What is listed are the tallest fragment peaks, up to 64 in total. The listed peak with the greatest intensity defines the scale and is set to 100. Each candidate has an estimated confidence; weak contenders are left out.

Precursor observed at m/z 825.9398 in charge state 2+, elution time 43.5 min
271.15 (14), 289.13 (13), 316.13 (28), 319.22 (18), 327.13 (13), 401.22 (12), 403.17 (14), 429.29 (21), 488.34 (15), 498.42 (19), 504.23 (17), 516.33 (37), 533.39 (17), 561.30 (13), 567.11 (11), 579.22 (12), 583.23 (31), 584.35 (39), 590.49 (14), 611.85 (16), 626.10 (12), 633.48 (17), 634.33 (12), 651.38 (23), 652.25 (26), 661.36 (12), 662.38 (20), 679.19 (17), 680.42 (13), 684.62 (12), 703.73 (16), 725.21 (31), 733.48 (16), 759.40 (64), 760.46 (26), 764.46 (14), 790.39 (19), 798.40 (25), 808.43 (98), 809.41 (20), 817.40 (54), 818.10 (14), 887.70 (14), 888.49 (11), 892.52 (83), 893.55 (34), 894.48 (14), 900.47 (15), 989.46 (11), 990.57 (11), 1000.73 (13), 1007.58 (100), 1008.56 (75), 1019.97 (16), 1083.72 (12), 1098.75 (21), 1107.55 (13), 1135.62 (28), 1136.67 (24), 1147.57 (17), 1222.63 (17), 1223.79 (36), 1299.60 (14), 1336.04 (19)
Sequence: SDLLSKN(+0.98)GAIFTAQGK
ID confidence: 99%
Modifications: deamidation on N7
Formula: C72H119N19O25
Calculated mass: 1649.8625 Da
Precursor mass error: +1.6 ppm
Bond coverage: 10 of 15
Measured neutral mass: 1649.865 Da
Annotation: 316.13 [b3] | 401.22 [a4] | 403.17 [y4] | 429.29 [b4] | 488.34 [a5] | 504.23 [y5] | 516.33 [b5] | 611.85 [y12^2+] | 651.38 [y6] | 725.21 [y14^2+] | 759.40 [b7] | 760.46 [b7 iso1] | 764.46 [y7] | 798.40 [b8-H2O] | 817.40 [precursor-H2O^2+] | 892.52 [y9] | 893.55 [y9 iso1] | 1007.58 [y10] | 1008.56 [y10 iso1] | 1135.62 [y11] | 1136.67 [y11 iso1] | 1147.57 [b11] | 1222.63 [y12]

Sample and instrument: The sample material stems from Cutibacterium granulosum DSM 20700. Proteolytic enzyme: trypsin. The instrument was Orbitrap Fusion Lumos, and the fragmentation method was CID. MS2 resolution: low (0.5 m/z tolerance).